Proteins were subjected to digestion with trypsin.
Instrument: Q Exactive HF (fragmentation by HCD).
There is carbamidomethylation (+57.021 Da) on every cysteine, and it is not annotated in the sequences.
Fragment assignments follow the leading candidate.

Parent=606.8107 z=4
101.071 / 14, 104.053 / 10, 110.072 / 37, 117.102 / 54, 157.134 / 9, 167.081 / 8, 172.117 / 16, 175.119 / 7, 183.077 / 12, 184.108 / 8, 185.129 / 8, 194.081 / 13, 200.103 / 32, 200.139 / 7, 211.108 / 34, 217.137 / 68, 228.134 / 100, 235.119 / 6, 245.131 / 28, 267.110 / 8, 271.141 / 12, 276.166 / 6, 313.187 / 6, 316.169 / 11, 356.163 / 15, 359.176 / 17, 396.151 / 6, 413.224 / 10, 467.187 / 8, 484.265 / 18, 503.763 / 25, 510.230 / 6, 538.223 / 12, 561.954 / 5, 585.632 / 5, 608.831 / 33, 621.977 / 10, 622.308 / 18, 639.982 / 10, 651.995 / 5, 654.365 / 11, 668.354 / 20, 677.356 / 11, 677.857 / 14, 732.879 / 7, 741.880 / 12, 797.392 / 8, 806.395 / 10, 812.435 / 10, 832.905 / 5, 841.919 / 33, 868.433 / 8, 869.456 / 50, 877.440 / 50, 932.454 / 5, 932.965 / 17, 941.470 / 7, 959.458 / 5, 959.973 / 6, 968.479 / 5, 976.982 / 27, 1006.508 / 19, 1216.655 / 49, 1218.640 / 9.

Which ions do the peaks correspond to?
175.12 (y1) | 276.17 (y2) | 413.22 (y3) | 484.27 (y4) | 654.37 (y6) | 812.44 (y8) | 869.46 (y9) | 1006.51 (y10) | 503.76 (y10++) | 1216.66 (y12) | 608.83 (y12++) | 677.36 (y13++) | 741.88 (y14++) | 806.40 (y15++) | 841.92 (y16++) | 877.44 (y17++) | 941.47 (y18++) | 976.98 (y19++) | 228.13 (b2) | 359.18 (b3) | 668.35 (y13-H2O++) | 732.88 (y14-H2O++) | 797.39 (y15-H2O++) | 832.91 (y16-H2O++) | 868.43 (y17-H2O++) | 932.45 (y18-H2O++) | 932.97 (y18-NH3++) | 968.48 (y19-NH3++) | 211.11 (b2-NH3) | 200.14 (a2) | 157.13 (internal LA-CO) | 185.13 (internal LA) | 200.10 (internal AQ) | 217.14 (internal ML-CO) | 235.12 (internal HP) | 245.13 (internal ML) | 267.11 (internal EH) | 271.14 (internal AQA) | 313.19 (internal LAQ) | 316.17 (internal MLA) | 396.15 (internal EEH) | 467.19 (internal AEEH) | 101.07 (immonium Q) | 104.05 (immonium M) | 110.07 (immonium H) | 677.86 (y13++ 13C)

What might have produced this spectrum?
VQMLAQAAEEHPLHGGTGIAHTR (confidence 0.99)

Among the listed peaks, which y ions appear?
y1, y2, y3, y4, y6, y8, y9, y10, y12, y13, y14, y15, y16, y17, y18 and y19.

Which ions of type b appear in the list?
b2 and b3.